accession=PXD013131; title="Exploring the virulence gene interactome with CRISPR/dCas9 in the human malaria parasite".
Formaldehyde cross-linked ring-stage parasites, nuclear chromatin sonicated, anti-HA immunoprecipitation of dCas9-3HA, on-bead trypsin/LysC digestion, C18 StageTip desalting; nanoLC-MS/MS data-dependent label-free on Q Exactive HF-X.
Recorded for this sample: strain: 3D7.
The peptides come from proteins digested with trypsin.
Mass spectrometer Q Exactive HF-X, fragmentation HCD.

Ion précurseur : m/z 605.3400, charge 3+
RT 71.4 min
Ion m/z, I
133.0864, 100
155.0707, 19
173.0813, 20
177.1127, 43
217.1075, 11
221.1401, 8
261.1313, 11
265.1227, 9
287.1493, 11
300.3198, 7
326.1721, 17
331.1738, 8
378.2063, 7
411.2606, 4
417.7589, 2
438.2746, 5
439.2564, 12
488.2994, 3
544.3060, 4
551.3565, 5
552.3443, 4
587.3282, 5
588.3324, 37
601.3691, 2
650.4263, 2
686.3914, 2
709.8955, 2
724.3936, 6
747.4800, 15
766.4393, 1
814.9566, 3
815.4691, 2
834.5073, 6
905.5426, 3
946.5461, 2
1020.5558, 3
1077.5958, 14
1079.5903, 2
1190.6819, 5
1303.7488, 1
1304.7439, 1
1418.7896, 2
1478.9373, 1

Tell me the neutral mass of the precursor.
Take the m/z, subtract 1.00728, multiply what remains by 3, and you get 1812.998 Da.

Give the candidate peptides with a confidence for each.
ANPIDILGDASPVLYKK
Conf.: 99%

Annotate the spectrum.
378.2063 is b4-H2O; 417.7589 is y7²⁺; 438.2746 is y3; 551.3565 is y4; 587.3282 is y11-NH3²⁺; 650.4263 is y5; 709.8955 is y13²⁺; 747.4800 is y6; 766.4393 is y14²⁺; 814.9566 is y15²⁺; 834.5073 is y7; 905.5426 is y8; 1020.5558 is y9; 1077.5958 is y10; 1190.6819 is y11; 1303.7488 is y12; 1304.7439 is y12 M+1; 1418.7896 is y13

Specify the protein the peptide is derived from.
Succinyl-CoA ligase, putative (PF3D7_1437700, Q8IL89), residues 381 to 397.

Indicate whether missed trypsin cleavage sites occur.
The enzyme failed to cut after K16, giving a count of 1.

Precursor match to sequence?
Expected m/z 605.3401; deviation -0.2 ppm.